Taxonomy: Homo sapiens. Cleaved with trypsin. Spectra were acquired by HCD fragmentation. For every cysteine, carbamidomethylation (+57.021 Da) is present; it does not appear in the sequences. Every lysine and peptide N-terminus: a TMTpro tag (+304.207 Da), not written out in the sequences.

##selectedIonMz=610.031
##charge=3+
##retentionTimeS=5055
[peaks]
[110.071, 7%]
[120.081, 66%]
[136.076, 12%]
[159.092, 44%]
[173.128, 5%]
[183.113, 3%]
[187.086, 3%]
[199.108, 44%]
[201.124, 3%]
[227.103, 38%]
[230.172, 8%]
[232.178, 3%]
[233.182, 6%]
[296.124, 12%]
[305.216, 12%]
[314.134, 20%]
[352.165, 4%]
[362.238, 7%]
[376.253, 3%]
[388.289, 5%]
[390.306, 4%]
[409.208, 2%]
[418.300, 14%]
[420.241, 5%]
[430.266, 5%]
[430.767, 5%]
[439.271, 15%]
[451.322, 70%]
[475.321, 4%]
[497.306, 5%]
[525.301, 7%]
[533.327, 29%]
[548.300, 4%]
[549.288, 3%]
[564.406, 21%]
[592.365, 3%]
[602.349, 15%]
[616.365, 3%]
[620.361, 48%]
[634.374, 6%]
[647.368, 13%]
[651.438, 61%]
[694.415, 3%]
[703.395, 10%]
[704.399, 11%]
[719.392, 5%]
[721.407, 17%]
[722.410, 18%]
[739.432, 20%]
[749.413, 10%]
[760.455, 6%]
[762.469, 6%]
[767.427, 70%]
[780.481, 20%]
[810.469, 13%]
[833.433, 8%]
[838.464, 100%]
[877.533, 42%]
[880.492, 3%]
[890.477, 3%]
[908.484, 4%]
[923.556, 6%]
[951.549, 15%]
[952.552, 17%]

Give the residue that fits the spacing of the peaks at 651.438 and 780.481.
The interval measures 129.043 and matches glutamate (E), residue mass 129.043.

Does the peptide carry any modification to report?
The answer is no.

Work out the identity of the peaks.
[(451.322, "y1 +K"), (564.406, "y2 +L"), (651.438, "y3 +S"), (780.481, "y4 +E"), (877.533, "y5 +P"), (439.271, "y5²⁺"), (418.300, "b1 +L"), (533.327, "b2 +D"), (620.361, "b3 +S"), (767.427, "b4 +F"), (838.464, "b5 +A"), (951.549, "b6 +I"), (762.469, "y4-H2O"), (430.266, "y5-H2O²⁺"), (602.349, "b3-H2O"), (749.413, "b4-H2O"), (390.306, "a1"), (592.365, "a3"), (739.432, "a4"), (810.469, "a5"), (923.556, "a6"), (173.128, "int(SL-CO)"), (183.113, "int(SL-H2O)"), (199.108, "int(PE-CO)"), (201.124, "int(SL)"), (227.103, "int(PE)"), (296.124, "int(PES-H2O)"), (314.134, "int(PES)"), (120.081, "imm. F"), (305.216, "intact tag"), (430.767, "y5-H2O²⁺ M+1"), (952.552, "b6 M+1")]

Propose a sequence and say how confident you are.
LDSFAIPESLK (confidence 0.99)

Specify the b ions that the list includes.
b1, b2, b3, b4, b5 and b6.

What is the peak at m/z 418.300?
Peak at m/z 418.300, assigned b1: the first residue (L), charge 1+.

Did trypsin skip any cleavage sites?
None.